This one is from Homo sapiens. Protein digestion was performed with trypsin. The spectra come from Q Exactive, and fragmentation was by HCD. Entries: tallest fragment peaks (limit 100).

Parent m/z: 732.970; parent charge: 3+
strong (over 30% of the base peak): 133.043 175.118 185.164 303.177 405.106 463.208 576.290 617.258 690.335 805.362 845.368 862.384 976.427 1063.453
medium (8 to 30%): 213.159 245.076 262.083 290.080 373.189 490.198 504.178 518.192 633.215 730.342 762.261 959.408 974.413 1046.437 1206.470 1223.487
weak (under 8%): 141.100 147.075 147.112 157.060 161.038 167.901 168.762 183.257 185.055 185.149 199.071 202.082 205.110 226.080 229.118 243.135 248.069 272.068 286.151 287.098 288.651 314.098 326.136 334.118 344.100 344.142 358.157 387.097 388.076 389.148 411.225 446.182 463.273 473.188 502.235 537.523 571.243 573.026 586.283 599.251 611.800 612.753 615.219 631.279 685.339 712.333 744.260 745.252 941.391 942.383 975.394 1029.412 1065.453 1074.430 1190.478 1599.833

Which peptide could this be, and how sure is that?
LVC[+57.0215]EDIDEC[+57.0215]SNGDNLC[+57.0215]QR
Match confidence: 0.99
Lower-ranked matches: none in contention

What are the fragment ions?
463.208: y3, 862.384: y7, 185.164: a2, 405.106: internal C[+57.0215]ED, 690.335: y5, 133.043: immonium C(cam), 976.427: y8, 617.258: b5, 1063.453: y9, 576.290: y4, 303.177: y2, 175.118: y1, 805.362: y6, 845.368: b7, 1046.437: y9-NH3, 213.159: b2, 290.080: internal C[+57.0215]E, 245.076: internal ED, 730.342: b6, 373.189: b3, 959.408: y8-NH3, 974.413: b8, 518.192: internal C[+57.0215]EDI, 1223.487: y10, 504.178: internal VC[+57.0215]ED, 1206.470: y10-NH3, 262.083: internal C[+57.0215]E-CO, 446.182: y3-NH3, 502.235: b4, 387.097: internal C[+57.0215]ED-H2O, 599.251: b5-H2O, 389.148: internal VC[+57.0215]E, 248.069: internal C[+57.0215]S, 712.333: b6-H2O, 202.082: internal SN, 287.098: internal NGD, 272.068: internal C[+57.0215]E-H2O, 344.142: internal DID, 229.118: internal DI, 473.188: internal EDID, 358.157: internal EDI, 286.151: y2-NH3, 288.651: y4++

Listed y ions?
y1, y2, y3, y4, y5, y6, y7, y8, y9 and y10.

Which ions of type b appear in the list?
b2, b3, b4, b5, b6, b7 and b8.